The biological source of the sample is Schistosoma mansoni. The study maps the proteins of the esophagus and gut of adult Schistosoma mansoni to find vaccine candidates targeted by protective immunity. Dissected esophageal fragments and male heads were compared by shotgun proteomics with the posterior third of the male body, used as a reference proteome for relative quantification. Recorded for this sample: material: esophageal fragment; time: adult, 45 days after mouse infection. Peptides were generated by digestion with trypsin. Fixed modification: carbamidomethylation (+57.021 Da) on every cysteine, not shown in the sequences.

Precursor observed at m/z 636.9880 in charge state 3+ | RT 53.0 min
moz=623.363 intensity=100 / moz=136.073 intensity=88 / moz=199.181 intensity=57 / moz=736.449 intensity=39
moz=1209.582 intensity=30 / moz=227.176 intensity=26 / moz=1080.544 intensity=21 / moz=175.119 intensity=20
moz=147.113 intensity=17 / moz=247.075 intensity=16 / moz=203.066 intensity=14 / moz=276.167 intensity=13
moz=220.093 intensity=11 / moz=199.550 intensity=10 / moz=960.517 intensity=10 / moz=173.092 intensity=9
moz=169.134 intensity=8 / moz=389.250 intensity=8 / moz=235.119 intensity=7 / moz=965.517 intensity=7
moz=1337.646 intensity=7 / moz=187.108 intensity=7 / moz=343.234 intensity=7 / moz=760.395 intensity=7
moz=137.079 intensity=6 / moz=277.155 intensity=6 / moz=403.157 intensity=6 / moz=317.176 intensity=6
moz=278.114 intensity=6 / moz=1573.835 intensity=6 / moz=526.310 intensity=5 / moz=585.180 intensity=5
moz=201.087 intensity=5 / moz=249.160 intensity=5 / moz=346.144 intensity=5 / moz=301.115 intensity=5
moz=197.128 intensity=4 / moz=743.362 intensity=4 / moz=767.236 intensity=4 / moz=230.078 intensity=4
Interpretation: LLMDVQEDNDLPHITR
Certainty: secure, 99%
Elemental formula: C81H133N23O28S | Mass error: +0.6 ppm | Taxon: Schistosoma mansoni | Observed mass: 1907.942 Da | Order not fixed by the main ion series: M3-V5, N9-D10
Peaks accounted for:
175.119 → y1
276.167 → y2
389.250 → y3
526.310 → y4
623.363 → y5
736.449 → y6
965.517 → y8
1080.544 → y9
1209.582 → y10
1337.646 → y11
227.176 → b2
199.181 → a2
230.078 → internal DN
235.119 → internal PH
247.075 → internal MD
346.144 → internal MDV